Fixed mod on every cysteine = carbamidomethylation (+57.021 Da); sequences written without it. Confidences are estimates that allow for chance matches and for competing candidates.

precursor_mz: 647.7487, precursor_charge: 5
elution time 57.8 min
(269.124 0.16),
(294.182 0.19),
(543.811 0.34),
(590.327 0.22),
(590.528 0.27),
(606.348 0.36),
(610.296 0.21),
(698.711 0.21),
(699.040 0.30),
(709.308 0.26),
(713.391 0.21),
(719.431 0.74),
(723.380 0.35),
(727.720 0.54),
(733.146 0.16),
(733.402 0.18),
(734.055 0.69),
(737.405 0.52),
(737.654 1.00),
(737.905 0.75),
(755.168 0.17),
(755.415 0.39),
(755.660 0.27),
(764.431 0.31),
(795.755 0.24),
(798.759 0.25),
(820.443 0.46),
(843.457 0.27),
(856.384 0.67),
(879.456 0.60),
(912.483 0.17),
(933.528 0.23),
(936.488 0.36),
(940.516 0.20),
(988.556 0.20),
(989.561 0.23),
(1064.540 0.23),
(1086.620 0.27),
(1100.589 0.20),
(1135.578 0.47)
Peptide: ESAPSRIVNVSSLAHHLGRIHFHNLQGEK at M+1
Estimated confidence: possible, 60%
Also possible: nothing close
Measured neutral mass: 3233.707 Da (M+1 peak)
Fragment assignments: [(610.296, "b6-H2O"), (698.711, "y18³⁺"), (699.040, "y18³⁺ 13C"), (723.380, "b7-H2O"), (727.720, "y19³⁺"), (798.759, "y21³⁺"), (843.457, "y14²⁺"), (936.488, "b9-H2O")]

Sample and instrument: The origin of the sample is Homo sapiens. Conditions of this sample: strain: U2OS; treatment: hydroxyurea; time: 24 h; extract: His10-SUMO-2 conjugate purification (denaturing). The proteins underwent trypsin digestion. The method of fragmentation was HCD.